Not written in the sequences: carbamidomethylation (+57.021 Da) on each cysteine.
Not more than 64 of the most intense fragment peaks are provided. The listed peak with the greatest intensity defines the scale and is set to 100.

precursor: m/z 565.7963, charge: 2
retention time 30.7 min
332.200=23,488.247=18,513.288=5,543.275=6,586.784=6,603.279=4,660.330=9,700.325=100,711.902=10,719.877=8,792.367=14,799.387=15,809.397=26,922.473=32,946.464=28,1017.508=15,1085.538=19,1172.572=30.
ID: IAFVPDEPSR
Probability: 99%
Close rivals: none found
PTMs: none | Monoisotopic mass: 1129.5768 Da | Precursor mass error: +1.1 ppm | Matched intensity: 55% | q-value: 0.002 | Observed mass: 1129.578 Da | Cleavage: one end was not made by the enzyme
Fragment assignments:
332.20,b3
488.25,y4
603.28,y5
700.33,y6
799.39,y7
946.46,y8
1017.51,y9

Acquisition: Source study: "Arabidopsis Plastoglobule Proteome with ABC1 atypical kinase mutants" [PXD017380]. Species sampled: Arabidopsis thaliana. Sample conditions: strain: Col-0; time: 2.5 weeks growth; medium: soil, 16 hour photoperiod. Cleaved with trypsin. Data were collected on Q Exactive.